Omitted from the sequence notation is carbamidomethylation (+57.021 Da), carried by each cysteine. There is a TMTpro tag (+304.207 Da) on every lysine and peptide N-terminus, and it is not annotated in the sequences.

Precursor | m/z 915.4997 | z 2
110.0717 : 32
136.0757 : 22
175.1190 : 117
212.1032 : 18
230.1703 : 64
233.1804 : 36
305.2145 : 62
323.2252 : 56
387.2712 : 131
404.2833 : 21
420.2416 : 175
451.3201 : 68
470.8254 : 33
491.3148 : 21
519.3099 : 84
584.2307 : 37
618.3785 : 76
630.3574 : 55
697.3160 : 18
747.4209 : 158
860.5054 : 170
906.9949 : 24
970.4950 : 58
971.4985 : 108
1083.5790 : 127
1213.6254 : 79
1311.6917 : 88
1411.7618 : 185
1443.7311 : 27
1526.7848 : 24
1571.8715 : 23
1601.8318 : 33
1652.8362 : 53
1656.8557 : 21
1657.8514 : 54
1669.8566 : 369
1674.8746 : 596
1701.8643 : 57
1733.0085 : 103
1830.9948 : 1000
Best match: DVVELPNEQDLVR (99%)
Modified residues: only the fixed ones; Theoretical neutral mass: 1828.9855 Da; Explained intensity: 32%; Organism: Python bivittatus; Order not fixed by the main ion series: P6-E8, Q9-D10, L11-V12
Fragment ions:
110.0717 : 32 "none"
136.0757 : 22 "none"
175.1190 : 117 "y1"
212.1032 : 18 "none"
230.1703 : 64 "none"
233.1804 : 36 "none"
305.2145 : 62 "tag ion"
323.2252 : 56 "none"
387.2712 : 131 "y3"
404.2833 : 21 "none"
420.2416 : 175 "b1"
451.3201 : 68 "none"
470.8254 : 33 "none"
491.3148 : 21 "a2"
519.3099 : 84 "b2"
584.2307 : 37 "int PNEQD"
618.3785 : 76 "b3"
630.3574 : 55 "y5"
697.3160 : 18 "int PNEQDL"
747.4209 : 158 "b4"
860.5054 : 170 "b5"
906.9949 : 24 "prec-17^2"
970.4950 : 58 "y8"
971.4985 : 108 "none"
1083.5790 : 127 "y9"
1213.6254 : 79 "none"
1311.6917 : 88 "y11"
1411.7618 : 185 "none"
1443.7311 : 27 "b10"
1526.7848 : 24 "none"
1571.8715 : 23 "none"
1601.8318 : 33 "none"
1652.8362 : 53 "none"
1656.8557 : 21 "none"
1657.8514 : 54 "none"
1669.8566 : 369 "none"
1674.8746 : 596 "none"
1701.8643 : 57 "none"
1733.0085 : 103 "none"
1830.9948 : 1000 "none"

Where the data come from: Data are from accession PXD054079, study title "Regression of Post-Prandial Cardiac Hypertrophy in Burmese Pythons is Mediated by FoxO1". Origin (species): Python bivittatus. Sample conditions: material: heart ventricle tissue; mixed: pooled feeding timepoints (TMT multiplex). Digestion was done with trypsin. Which instrument? Q Exactive HF-X. Multiply charged fragments may be listed at their singly charged m/z, since the data were charge-deconvoluted.